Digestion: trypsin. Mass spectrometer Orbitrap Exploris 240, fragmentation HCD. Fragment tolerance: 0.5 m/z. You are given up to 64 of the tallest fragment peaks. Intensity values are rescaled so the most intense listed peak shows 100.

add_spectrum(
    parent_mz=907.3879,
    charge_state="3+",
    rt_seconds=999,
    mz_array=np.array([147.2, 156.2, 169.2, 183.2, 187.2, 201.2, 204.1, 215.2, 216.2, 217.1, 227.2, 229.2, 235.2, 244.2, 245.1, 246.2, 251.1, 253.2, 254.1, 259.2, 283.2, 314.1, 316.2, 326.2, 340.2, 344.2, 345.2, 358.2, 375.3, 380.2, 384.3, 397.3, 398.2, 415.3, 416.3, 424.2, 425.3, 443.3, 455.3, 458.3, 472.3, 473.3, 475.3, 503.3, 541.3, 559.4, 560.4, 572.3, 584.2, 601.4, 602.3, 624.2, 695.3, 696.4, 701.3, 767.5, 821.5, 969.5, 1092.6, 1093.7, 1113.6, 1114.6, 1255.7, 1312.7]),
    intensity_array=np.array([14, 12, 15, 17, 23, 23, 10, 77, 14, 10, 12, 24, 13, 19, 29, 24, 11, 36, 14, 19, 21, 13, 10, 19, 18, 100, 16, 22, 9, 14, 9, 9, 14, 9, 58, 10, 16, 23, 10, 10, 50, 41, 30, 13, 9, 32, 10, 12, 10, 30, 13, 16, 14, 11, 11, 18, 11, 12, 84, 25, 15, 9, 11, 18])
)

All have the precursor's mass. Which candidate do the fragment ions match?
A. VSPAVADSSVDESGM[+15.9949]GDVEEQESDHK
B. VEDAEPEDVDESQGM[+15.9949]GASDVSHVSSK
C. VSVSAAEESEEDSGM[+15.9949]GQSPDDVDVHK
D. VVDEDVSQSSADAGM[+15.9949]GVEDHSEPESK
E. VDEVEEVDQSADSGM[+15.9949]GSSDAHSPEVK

VDEVEEVDQSADSGM[+15.9949]GSSDAHSPEVK, labeled E. Count of matched b and y ions: 2 for A, 5 for B, 3 for C, 3 for D and 15 for E.

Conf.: 99%
Peak assignments: 344.2 = b3, 215.2 = b2, 472.3 = y4, 559.4 = y5, 229.2 = y2-NH3, 246.2 = y2, 187.2 = a2, 443.3 = b4, 326.2 = b3-H2O, 767.5 = y7, 425.3 = b4-H2O, 1113.6 = y11, 147.2 = y1, 969.5 = y9, 572.3 = b5, 701.3 = b6, 696.4 = y6, 455.3 = y4-NH3, 316.2 = a3, 560.4 = y5+i, 384.3 = y7^2, 541.3 = y5-H2O, 415.3 = a4, 375.3 = y3, 1114.6 = y11+i